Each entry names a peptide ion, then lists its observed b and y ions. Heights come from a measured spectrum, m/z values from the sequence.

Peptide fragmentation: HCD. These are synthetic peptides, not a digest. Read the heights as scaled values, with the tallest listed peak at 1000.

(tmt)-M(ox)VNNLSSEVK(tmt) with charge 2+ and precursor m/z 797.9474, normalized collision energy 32
"376.276","1000"[y1] "377.206","470"[b1] "475.344","620"[y2]
"476.274","160"[b2] "590.317","90"[b3] "604.387","220"[y3]
"691.419","390"[y4] "704.360","170"[b4] "778.451","750"[y5]
"817.444","140"[b5] "891.535","280"[y6] "904.476","70"[b6]
"991.508","30"[b7] "1005.578","220"[y7] "1119.621","390"[y8]
"1218.689","310"[y9]

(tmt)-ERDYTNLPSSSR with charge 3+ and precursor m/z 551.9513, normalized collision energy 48
"175.119","630"[y1] "258.161","180"[b2^2] "262.151","110"[y2]
"267.138","70"[y5^2] "315.674","550"[b3^2] "349.183","170"[y3]
"359.213","180"[b1] "397.206","60"[b4^2] "436.215","450"[y4]
"447.730","120"[b5^2] "504.751","690"[b6^2] "533.268","1000"[y5]
"561.293","100"[b7^2] "609.819","40"[b8^2] "630.341","70"[b3]
"646.352","110"[y6] "648.321","30"[y11^2] "740.367","10"[b11^2]
"760.395","90"[y7] "793.404","20"[b4] "861.442","60"[y8]
"894.452","10"[b5] "1008.495","150"[b6] "1024.506","30"[y9]
"1121.579","20"[b7] "1139.533","20"[y10]

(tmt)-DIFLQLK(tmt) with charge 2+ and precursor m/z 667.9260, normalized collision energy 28
"345.197","1000"[b1] "376.276","900"[y1] "458.281","840"[b2]
"489.360","530"[y2] "605.350","590"[b3] "617.418","690"[y3]
"718.434","610"[b4] "730.502","490"[y4] "846.492","480"[b5]
"877.571","690"[y5] "959.576","310"[b6] "990.655","440"[y6]

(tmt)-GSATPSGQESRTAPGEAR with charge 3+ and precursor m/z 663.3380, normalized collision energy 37
"175.119","290"[y1] "246.156","1000"[y2] "265.140","40"[y5^2]
"287.192","50"[b1] "374.224","50"[b2] "429.233","10"[y8^2]
"432.220","20"[y4] "445.261","130"[b3] "472.749","330"[y9^2]
"529.273","200"[y5] "546.308","470"[b4] "600.310","100"[y6]
"601.300","30"[y11^2] "629.810","20"[y12^2] "644.328","100"[b11^2]
"694.852","60"[b12^2] "701.358","170"[y7] "721.853","90"[y14^2]
"730.393","220"[b6] "772.377","30"[y15^2] "787.415","70"[b7]
"807.408","90"[b15^2] "807.895","100"[y16^2] "851.411","40"[y17^2]
"871.929","650"[b16^2] "907.448","110"[b17^2] "915.473","160"[b8]
"944.491","10"[y9] "1044.516","70"[b9]

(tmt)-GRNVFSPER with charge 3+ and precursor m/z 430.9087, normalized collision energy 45
"175.119","1000"[y1] "201.111","10"[y3^2] "222.150","220"[b2^2]
"279.172","230"[b3^2] "287.192","130"[b1] "304.162","60"[y2]
"328.706","120"[b4^2] "401.214","220"[y3] "402.240","130"[b5^2]
"443.293","20"[b2] "445.756","70"[b6^2] "488.246","250"[y4]
"494.282","10"[b7^2] "557.336","20"[b3] "635.315","190"[y5]
"656.404","20"[b4] "734.383","60"[y6] "803.473","10"[b5]
"848.426","40"[y7]

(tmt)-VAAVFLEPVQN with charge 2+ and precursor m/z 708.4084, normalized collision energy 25
"133.061","20"[y1] "261.119","340"[y2] "360.188","30"[y3]
"457.241","650"[y4] "471.313","40"[b3] "570.381","130"[b4]
"586.283","20"[y5] "717.450","200"[b5] "830.534","240"[b6]
"959.576","1000"[b7] "1155.698","180"[b9]

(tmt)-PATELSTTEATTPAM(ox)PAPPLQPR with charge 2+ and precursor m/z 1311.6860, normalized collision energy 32
"175.119","42"[y1] "272.172","375"[y2] "398.260","375"[b2]
"400.230","83"[y3] "499.308","292"[b3] "610.367","125"[y5]
"628.350","875"[b4] "707.420","1000"[y6] "741.434","667"[b5]
"828.466","333"[b6] "875.510","667"[y8] "929.514","208"[b7]
"1022.545","42"[y9] "1030.562","208"[b8] "1159.604","333"[b9]
"1190.635","292"[y11] "1230.641","333"[b10] "1291.683","42"[y12]
"1331.689","208"[b11] "1392.730","83"[y13] "1432.737","250"[b12]
"1463.767","83"[y14] "1600.827","42"[b14]

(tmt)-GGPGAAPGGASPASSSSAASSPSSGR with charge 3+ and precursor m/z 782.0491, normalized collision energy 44
"175.119","160"[y1] "232.140","50"[y2] "287.192","90"[b1]
"319.172","40"[y3] "344.213","130"[b2] "498.287","250"[b4]
"503.257","210"[y5] "569.324","770"[b5] "590.289","110"[y6]
"640.362","1000"[b6] "677.321","140"[y7] "748.358","160"[y8]
"794.436","40"[b8] "819.396","110"[y9] "851.457","160"[b9]
"888.411","40"[y21^2] "906.428","100"[y10] "922.494","100"[b10]
"993.460","80"[y11] "1009.526","140"[b11] "1080.492","90"[y12]
"1167.524","100"[y13] "1238.561","40"[y14] "1335.614","150"[y15]

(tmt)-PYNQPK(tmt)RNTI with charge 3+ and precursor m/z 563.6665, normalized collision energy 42
"132.102","98"[y1] "233.150","137"[y2] "479.306","137"[y6^2]
"490.286","843"[b2] "503.294","98"[y4] "543.335","255"[y7^2]
"593.853","373"[b6^2] "600.357","157"[y8^2] "604.329","1000"[b3]
"681.888","137"[y9^2] "732.388","549"[b4] "957.604","294"[y6]
"1199.706","118"[y8]

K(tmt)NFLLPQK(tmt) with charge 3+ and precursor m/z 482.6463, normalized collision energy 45
"301.197","100"[y3^2] "376.276","550"[y1] "472.308","1000"[b2]
"504.334","410"[y2] "601.387","480"[y3] "619.377","590"[b3]
"714.471","30"[y4] "732.461","100"[b4]

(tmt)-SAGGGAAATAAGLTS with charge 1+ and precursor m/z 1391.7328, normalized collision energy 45
"207.098","20"[y2] "317.202","740"[b1] "388.239","360"[b2]
"445.261","300"[b3] "502.282","410"[b4] "559.304","1000"[b5]
"630.341","950"[b6] "701.378","650"[b7] "772.415","260"[b8]
"873.463","110"[b9] "944.500","20"[b10]